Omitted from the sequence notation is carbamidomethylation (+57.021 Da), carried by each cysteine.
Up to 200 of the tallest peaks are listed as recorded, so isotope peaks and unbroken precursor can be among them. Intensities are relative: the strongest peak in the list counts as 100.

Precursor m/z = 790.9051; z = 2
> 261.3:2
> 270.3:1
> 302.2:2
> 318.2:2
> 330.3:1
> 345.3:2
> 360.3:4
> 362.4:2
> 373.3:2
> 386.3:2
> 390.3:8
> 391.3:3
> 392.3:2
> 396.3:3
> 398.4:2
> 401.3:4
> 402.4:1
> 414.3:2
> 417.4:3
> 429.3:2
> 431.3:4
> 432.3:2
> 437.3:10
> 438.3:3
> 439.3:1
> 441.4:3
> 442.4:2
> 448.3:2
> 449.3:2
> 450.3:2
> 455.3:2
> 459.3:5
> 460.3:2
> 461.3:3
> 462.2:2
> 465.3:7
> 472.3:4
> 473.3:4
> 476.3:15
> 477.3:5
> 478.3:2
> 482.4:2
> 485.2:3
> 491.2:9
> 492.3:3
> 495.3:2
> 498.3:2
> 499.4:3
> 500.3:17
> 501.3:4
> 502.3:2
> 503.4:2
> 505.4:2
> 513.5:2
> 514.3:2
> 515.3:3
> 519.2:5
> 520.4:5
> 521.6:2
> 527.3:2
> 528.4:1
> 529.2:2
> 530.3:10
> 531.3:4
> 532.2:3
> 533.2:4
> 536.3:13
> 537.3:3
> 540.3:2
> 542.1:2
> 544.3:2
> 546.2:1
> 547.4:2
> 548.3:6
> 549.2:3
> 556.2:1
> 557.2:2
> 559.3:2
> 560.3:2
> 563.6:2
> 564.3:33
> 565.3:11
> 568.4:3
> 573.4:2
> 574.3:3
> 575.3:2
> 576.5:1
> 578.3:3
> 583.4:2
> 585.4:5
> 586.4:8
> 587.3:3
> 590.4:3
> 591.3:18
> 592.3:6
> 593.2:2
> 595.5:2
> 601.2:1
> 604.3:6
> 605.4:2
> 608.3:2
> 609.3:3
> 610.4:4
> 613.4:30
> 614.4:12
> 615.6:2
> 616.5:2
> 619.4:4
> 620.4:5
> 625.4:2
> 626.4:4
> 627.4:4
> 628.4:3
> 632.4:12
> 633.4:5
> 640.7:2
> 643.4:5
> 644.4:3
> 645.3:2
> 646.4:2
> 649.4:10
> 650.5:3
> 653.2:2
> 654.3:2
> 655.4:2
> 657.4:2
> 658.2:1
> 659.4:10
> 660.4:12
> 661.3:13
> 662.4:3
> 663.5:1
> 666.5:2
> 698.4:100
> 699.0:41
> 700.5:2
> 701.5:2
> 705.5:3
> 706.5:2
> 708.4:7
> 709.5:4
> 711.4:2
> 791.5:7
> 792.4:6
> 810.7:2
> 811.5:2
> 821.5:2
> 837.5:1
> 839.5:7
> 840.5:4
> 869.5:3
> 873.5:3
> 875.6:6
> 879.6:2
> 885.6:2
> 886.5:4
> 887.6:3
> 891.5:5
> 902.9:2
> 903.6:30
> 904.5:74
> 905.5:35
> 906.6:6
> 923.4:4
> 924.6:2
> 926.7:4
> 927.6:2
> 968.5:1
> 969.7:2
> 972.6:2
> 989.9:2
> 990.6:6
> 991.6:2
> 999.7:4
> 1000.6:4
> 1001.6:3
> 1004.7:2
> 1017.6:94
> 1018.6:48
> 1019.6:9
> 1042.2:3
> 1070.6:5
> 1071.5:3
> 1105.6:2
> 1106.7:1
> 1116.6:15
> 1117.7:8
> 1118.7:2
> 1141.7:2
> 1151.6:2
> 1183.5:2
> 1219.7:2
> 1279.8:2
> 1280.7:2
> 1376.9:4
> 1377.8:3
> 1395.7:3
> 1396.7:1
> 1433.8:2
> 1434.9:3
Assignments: 302.2 = b3; 437.3 = a4; 459.3 = y4-NH3; 460.3 = y4-NH3 iso1; 465.3 = b4; 476.3 = y4; 477.3 = y4 iso1; 500.3 = y9-H2O^2; 536.3 = a5; 564.3 = b5; 565.3 = b5 iso1; 574.3 = y5-NH3; 591.3 = y5; 592.3 = y5 iso1; 649.4 = a6; 659.4 = b6-H2O; 660.4 = y6-H2O or b6-NH3; 661.3 = y6-NH3; 662.4 = y6-NH3 iso1; 903.6 = b8; 904.5 = y8; 905.5 = y8 iso1; 972.6 = b9-H2O; 990.6 = b9; 991.6 = b9 iso1; 1000.6 = y9-NH3; 1001.6 = y9-NH3 iso1; 1017.6 = y9; 1018.6 = y9 iso1; 1105.6 = b10; 1106.7 = b10 iso1; 1116.6 = y10; 1117.7 = y10 iso1; 1219.7 = b11
Top hit: M(ox)GPYVLIISDNNTK [99%]
Modifications: oxidation on M1 | Formula: C69H113N17O23S | Precursor mass error: +2.6 ppm | Intensity explained: 44% | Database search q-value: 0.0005 | Neutral mass: 1579.796 Da | Order not fixed by the main ion series: M1-P3, N12-K14

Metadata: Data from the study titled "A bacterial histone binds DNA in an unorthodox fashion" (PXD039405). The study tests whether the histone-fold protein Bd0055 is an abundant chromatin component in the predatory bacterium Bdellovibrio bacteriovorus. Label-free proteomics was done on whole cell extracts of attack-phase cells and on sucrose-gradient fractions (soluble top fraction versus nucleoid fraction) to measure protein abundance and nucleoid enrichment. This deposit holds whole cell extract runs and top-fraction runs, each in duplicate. Sample details: organism: Bdellovibrio bacteriovorus; material: cells; extract: sucrose gradient top fraction (soluble cytosolic proteins); method: LTQ Orbitrap Velos, CID, 120 min stepped gradient. The protease here was trypsin. Fragmentation mode: CID. Expect fragment mass errors of up to 0.5 m/z.